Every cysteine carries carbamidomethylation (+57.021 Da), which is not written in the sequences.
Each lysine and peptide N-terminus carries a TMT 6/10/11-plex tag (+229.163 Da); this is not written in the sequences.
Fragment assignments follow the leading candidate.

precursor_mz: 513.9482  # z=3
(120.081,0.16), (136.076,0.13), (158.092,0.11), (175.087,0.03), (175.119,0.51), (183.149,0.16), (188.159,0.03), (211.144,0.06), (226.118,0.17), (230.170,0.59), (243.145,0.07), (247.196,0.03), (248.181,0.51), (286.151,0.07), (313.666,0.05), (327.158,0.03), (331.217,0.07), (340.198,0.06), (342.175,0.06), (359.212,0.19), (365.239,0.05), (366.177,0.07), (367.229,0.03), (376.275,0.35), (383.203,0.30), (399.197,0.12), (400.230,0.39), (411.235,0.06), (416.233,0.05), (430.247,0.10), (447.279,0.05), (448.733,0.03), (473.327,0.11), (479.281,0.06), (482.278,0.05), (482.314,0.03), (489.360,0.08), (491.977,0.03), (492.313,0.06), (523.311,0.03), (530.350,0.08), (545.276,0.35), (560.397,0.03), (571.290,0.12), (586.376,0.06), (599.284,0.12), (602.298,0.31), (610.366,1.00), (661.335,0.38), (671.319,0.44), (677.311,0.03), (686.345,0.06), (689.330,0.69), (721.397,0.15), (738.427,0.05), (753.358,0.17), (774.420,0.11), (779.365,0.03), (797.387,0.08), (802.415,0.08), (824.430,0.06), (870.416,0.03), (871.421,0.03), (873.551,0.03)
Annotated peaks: y1-NH3 158.092; y1 175.119; internal-PL-CO 183.149; internal-PL 211.144; internal-QP 226.118; whole tag 230.170; y2-NH3 286.151; a1 331.217; b1 359.212; y3-NH3 383.203; y3 400.230; b2 430.247; b3 545.276; b4 602.298; y5 610.366; a5 661.335; b5-H2O 671.319; b5 689.330; y6-NH3 721.397; y6 738.427; a6 774.420; b6 802.415
Proposed peptide: EADGSLQPLPQR
How sure: 0.99
Modifications: only the fixed ones
Formula: C63[13C]4H111N18[15N]O22
Calculated monoisotopic mass: 1538.8256 Da
Precursor error: -1.8 ppm
Share of listed intensity explained: 65%
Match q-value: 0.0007
Source protein: Alanine--tRNA ligase, mitochondrial (AARS2, Q5JTZ9)
Protein's organism: Homo sapiens
Precursor neutral mass: 1538.823 Da
Order taken from the database: P8-L9, P10-Q11

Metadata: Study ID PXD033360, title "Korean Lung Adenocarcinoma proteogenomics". Taxon: Homo sapiens. Experimental condition: material: lung tissue; clinical group: never-smoker lung adenocarcinoma without EGFR or ALK alteration; extract: tryptic peptides, high-pH reversed-phase fraction, global proteome; fraction: 16. Protein digestion was performed with trypsin. These are HCD spectra acquired on Q Exactive.